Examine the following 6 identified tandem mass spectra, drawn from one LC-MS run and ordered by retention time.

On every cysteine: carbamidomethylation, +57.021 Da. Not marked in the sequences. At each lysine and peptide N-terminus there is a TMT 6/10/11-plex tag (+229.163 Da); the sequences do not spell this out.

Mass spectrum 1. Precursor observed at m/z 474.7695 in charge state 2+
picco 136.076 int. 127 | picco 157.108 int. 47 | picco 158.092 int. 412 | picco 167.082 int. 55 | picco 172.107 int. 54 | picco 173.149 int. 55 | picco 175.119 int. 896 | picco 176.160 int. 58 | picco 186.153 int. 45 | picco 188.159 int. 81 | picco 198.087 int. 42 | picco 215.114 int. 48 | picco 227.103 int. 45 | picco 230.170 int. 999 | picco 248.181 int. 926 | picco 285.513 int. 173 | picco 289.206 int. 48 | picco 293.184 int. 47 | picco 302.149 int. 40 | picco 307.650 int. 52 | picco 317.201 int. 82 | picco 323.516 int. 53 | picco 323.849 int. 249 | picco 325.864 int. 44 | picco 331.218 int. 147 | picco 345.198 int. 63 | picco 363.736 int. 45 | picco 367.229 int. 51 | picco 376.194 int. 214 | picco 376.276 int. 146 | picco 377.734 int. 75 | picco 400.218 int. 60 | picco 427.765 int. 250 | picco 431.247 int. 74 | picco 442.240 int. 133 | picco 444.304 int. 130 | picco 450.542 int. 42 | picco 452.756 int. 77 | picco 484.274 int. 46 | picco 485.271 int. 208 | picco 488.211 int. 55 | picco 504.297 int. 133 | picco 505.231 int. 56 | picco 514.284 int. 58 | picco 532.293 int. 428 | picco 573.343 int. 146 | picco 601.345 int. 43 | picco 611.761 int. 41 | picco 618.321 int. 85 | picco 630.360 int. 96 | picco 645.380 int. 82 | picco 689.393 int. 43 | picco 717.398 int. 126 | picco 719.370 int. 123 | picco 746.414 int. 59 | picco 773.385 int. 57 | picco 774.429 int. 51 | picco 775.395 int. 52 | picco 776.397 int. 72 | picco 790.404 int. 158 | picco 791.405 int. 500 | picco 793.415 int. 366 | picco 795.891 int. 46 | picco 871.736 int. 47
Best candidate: TIEGSGR 99%
Modifications: only the fixed ones | Monoisotopic mass: 947.5239 Da | Precursor mass error: +0.6 ppm | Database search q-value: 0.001 | Protein match: Hematopoietic lineage cell-specific protein (HCLS1, P14317) | Neutral mass: 947.524 Da
Assigned peaks: {"157.108": "y1-H2O", "158.092": "y1-NH3", "175.119": "y1", "215.114": "y2-NH3", "230.170": "intact tag", "302.149": "y3-NH3", "331.218": "b1", "376.194": "y4", "444.304": "b2", "488.211": "y5-NH3", "505.231": "y5", "573.343": "b3", "618.321": "y6", "630.360": "b4", "717.398": "b5", "774.429": "b6"}

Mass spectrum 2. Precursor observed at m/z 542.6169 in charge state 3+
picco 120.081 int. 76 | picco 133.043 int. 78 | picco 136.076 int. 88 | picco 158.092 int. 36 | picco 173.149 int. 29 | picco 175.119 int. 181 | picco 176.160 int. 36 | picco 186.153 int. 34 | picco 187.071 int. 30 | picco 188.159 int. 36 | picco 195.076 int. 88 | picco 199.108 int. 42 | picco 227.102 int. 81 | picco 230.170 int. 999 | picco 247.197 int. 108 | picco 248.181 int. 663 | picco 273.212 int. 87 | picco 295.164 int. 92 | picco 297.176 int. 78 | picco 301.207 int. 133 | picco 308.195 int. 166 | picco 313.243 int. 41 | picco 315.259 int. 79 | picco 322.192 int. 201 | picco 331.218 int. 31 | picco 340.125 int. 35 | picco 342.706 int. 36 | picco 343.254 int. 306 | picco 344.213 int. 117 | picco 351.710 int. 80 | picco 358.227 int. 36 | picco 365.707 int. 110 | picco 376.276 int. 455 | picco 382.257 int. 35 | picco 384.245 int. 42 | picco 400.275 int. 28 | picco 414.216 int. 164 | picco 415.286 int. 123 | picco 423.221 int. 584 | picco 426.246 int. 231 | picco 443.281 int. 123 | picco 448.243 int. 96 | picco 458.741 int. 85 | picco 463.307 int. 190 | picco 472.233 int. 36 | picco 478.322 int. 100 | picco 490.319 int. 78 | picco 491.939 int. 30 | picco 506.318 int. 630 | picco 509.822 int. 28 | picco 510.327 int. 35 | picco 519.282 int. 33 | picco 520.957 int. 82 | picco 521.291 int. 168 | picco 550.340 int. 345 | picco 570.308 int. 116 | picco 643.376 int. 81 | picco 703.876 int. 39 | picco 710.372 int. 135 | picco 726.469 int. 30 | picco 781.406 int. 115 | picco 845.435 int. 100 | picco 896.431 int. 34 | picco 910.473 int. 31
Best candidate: LYHSDACSSK 99%
Modifications: only the fixed ones | Monoisotopic mass: 1624.8285 Da | Precursor mass error: +0.2 ppm | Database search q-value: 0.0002 | Protein match: Transmembrane protease serine 2 (TMPRSS2, O15393) | Neutral mass: 1624.829 Da
Assigned peaks: {"133.043": "imm. C(cam)", "136.076": "imm. Y", "187.071": "int. DA", "230.170": "intact tag", "315.259": "a1", "322.192": "b3++", "340.125": "int. HSD", "343.254": "b1", "365.707": "b4++", "376.276": "y1", "414.216": "b5-H2O++", "423.221": "b5++", "458.741": "b6++", "463.307": "y2", "478.322": "a2", "506.318": "b2", "550.340": "y3", "643.376": "b3", "710.372": "y4", "781.406": "y5", "845.435": "b5", "896.431": "y6"}

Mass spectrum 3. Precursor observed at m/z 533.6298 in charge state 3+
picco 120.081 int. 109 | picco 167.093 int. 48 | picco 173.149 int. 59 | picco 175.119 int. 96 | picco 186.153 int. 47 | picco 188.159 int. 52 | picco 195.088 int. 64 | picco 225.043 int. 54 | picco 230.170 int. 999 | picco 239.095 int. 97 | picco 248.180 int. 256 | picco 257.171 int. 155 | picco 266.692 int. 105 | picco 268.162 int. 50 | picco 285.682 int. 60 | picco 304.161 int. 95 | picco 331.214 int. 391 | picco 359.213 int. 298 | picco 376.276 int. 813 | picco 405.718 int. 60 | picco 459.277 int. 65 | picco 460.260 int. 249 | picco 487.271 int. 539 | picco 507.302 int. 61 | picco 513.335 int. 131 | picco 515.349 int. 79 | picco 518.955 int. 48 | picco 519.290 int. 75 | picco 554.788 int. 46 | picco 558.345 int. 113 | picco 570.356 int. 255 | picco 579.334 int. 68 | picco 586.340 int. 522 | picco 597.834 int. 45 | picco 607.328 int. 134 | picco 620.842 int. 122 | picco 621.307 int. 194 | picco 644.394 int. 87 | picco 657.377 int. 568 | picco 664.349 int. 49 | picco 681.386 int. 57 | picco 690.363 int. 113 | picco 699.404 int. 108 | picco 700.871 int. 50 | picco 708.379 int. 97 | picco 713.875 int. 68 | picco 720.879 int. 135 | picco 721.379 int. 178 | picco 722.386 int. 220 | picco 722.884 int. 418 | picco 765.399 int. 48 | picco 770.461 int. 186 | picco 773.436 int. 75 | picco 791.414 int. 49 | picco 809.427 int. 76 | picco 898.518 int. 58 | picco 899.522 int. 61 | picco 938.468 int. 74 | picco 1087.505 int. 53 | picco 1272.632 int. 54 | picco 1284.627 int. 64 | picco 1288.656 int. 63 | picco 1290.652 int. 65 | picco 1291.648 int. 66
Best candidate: ETFTTEERK 99%
Modifications: only the fixed ones | Monoisotopic mass: 1597.8717 Da | Precursor mass error: -2.6 ppm | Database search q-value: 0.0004 | Protein match: 2-oxoadipate dehydrogenase complex component E1 (DHTKD1, Q96HY7) | Neutral mass: 1597.868 Da
Assigned peaks: {"120.081": "imm. F", "230.170": "intact tag", "266.692": "y2++", "331.214": "y3++", "359.213": "b1", "376.276": "y1", "460.260": "b2", "515.349": "y2-NH3", "579.334": "a3", "607.328": "b3", "620.842": "y8++", "644.394": "y3-NH3", "690.363": "b4-H2O", "708.379": "b4", "773.436": "y4-NH3", "791.414": "b5-H2O", "809.427": "b5", "938.468": "b6"}

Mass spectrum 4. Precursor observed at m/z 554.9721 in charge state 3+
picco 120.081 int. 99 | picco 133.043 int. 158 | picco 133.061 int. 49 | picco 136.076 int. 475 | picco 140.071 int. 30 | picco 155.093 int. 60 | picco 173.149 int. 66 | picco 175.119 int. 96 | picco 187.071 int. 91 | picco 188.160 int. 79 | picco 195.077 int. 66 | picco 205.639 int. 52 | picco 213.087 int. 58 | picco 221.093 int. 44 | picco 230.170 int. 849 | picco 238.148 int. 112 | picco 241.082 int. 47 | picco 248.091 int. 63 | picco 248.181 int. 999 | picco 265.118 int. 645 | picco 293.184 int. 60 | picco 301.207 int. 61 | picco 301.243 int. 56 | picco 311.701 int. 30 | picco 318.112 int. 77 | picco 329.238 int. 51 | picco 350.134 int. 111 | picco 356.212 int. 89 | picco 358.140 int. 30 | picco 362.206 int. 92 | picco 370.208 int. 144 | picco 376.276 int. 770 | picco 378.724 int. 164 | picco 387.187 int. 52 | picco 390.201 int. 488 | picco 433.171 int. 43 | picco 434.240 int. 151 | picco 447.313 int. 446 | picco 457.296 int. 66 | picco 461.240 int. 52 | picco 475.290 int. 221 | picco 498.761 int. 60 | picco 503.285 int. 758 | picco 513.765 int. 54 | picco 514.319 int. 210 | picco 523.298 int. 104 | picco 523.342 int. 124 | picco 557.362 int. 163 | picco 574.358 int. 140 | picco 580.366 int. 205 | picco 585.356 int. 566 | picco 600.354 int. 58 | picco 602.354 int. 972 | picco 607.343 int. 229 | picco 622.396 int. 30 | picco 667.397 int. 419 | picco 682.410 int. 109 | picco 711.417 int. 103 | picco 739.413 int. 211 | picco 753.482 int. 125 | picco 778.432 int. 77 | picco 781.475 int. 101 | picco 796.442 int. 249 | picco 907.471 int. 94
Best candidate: CIVHQESGFK 99%
Modifications: only the fixed ones | Monoisotopic mass: 1661.8965 Da | Precursor mass error: -1.2 ppm | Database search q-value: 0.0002 | Protein match: Microtubule-actin cross-linking factor 1, isoforms 1/2/3/4/5 (MACF1, Q9UPN3) | Neutral mass: 1661.894 Da
Assigned peaks: {"120.081": "imm. F", "133.043": "imm. C(cam)", "230.170": "intact tag", "362.206": "a1", "370.208": "b4++", "376.276": "y1", "390.201": "b1", "434.240": "b5++", "475.290": "a2", "498.761": "b6++", "503.285": "b2", "523.342": "y2", "574.358": "a3", "580.366": "y3", "602.354": "b3", "667.397": "y4", "711.417": "a4", "739.413": "b4", "778.432": "y5-H2O", "796.442": "y5", "907.471": "y6-NH3"}

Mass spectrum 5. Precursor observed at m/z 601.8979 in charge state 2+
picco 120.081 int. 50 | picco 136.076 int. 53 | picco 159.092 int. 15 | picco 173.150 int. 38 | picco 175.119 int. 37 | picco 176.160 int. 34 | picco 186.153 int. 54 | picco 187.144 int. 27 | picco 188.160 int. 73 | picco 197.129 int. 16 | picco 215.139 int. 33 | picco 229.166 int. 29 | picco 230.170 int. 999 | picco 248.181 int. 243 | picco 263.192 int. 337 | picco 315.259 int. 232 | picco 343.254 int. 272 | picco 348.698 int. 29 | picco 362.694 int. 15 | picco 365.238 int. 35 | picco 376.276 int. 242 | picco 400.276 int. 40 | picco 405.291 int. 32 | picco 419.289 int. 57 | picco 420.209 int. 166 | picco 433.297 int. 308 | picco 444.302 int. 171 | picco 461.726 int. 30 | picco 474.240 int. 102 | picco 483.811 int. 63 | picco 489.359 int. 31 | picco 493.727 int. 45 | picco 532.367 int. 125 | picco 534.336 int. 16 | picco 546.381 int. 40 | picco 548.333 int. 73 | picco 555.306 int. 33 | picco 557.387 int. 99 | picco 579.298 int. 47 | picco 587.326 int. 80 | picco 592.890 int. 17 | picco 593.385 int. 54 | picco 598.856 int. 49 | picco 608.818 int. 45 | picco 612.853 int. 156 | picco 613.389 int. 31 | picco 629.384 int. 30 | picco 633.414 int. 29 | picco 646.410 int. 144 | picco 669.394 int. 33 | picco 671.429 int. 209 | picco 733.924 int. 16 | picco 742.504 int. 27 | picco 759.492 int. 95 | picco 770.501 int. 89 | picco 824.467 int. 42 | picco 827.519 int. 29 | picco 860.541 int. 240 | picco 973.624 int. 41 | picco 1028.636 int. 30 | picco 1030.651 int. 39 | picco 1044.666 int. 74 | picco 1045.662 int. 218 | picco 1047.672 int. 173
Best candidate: ITLNVGK 99%
Modifications: only the fixed ones | Monoisotopic mass: 1201.7800 Da | Precursor mass error: +1.0 ppm | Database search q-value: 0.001 | Protein match: Laminin subunit alpha-3 (LAMA3, Q16787) | Neutral mass: 1201.781 Da
Assigned peaks: {"230.170": "intact tag", "315.259": "a1", "343.254": "b1", "376.276": "y1", "433.297": "y2", "444.302": "b2", "532.367": "y3", "557.387": "b3", "592.890": "prec-H2O++", "593.385": "prec-NH3++", "629.384": "y4-NH3", "646.410": "y4", "671.429": "b4", "742.504": "a5", "759.492": "y5", "770.501": "b5", "827.519": "b6", "860.541": "y6"}

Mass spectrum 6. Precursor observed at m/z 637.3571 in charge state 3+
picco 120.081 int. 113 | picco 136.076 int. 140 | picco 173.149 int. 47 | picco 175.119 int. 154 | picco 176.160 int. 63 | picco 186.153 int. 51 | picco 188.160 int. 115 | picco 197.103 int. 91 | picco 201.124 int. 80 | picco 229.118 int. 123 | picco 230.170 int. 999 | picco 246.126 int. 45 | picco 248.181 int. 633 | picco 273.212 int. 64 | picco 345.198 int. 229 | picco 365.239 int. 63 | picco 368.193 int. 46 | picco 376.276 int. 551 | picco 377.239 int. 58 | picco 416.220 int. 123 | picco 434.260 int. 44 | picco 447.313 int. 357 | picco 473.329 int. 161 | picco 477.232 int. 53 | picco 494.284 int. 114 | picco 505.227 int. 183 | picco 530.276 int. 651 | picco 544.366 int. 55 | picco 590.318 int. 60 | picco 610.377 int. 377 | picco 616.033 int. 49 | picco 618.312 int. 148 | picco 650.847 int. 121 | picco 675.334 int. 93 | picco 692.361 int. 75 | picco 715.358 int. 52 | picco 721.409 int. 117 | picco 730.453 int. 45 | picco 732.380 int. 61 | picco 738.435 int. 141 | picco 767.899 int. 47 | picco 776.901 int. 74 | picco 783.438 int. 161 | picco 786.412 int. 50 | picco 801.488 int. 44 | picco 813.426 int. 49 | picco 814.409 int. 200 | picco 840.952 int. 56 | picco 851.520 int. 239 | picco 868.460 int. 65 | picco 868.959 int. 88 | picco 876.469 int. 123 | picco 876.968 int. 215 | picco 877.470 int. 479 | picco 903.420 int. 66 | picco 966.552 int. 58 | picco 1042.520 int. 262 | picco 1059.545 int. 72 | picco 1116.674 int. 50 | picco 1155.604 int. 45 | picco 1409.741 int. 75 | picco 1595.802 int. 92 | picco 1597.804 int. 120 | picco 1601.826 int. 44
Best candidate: DCLGRLDLQYAK 99%
Modifications: only the fixed ones | Monoisotopic mass: 1909.0497 Da | Precursor mass error: -0.1 ppm | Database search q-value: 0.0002 | Protein match: Plectin (PLEC, Q15149) | Neutral mass: 1909.049 Da
Assigned peaks: {"136.076": "imm. Y", "201.124": "int. LD-CO", "229.118": "int. LD", "230.170": "intact tag", "345.198": "b1", "376.276": "y1", "416.220": "b5++", "447.313": "y2", "477.232": "a2", "505.227": "b2", "530.276": "b7++", "590.318": "a3", "610.377": "y3", "618.312": "b3", "650.847": "b9++", "675.334": "b4", "721.409": "y4-NH3", "732.380": "b10++", "738.435": "y4", "767.899": "b11++", "783.438": "y11++", "813.426": "b5-H2O", "814.409": "b5-NH3", "851.520": "y5", "966.552": "y6", "1042.520": "b7-NH3", "1059.545": "b7", "1155.604": "b8-NH3"}

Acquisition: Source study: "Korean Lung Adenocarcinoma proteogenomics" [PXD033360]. The sample material stems from Homo sapiens. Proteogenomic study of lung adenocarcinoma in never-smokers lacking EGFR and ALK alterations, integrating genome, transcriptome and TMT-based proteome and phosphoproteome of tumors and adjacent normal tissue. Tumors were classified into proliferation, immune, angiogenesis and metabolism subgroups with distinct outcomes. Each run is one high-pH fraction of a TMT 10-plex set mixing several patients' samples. Sample conditions: material: lung tissue; clinical group: never-smoker lung adenocarcinoma without EGFR or ALK alteration; extract: tryptic peptides, high-pH reversed-phase fraction, global proteome; fraction: 1. Protein digestion was performed with trypsin. The mass spectrometer used was Q Exactive, with HCD as the fragmentation method.